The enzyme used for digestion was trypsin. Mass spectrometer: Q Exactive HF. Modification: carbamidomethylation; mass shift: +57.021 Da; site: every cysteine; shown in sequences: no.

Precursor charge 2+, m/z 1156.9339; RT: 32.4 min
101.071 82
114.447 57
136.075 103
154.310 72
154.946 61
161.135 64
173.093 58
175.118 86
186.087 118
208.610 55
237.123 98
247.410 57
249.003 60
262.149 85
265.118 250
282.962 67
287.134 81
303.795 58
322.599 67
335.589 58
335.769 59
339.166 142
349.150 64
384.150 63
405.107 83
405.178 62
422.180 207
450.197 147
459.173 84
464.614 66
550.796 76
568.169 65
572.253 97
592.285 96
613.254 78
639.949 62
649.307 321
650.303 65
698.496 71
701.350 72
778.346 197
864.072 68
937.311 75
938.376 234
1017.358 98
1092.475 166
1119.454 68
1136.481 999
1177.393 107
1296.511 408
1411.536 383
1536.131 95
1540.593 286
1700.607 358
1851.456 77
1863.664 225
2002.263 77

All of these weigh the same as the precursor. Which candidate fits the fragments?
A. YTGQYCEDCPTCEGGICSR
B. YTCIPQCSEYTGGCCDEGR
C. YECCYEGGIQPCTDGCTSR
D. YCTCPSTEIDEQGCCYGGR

Selected: A, YTGQYCEDCPTCEGGICSR.

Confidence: 99%
Peak identities: 101.071 (immonium Q), 136.075 (immonium Y), 175.118 (y1), 186.087 (internal GQ), 237.123 (a2), 262.149 (y2), 265.118 (b2), 287.134 (internal TGQ), 349.150 (internal GQY), 405.107 (internal CED), 422.180 (y3), 450.197 (b4), 568.169 (internal YCED), 592.285 (y5), 613.254 (b5), 649.307 (y6), 778.346 (y7), 938.376 (y8), 1017.358 (b8), 1119.454 (y10-NH3), 1136.481 (y10), 1177.393 (b9), 1296.511 (y11), 1411.536 (y12), 1540.593 (y13), 1700.607 (y14), 1863.664 (y15)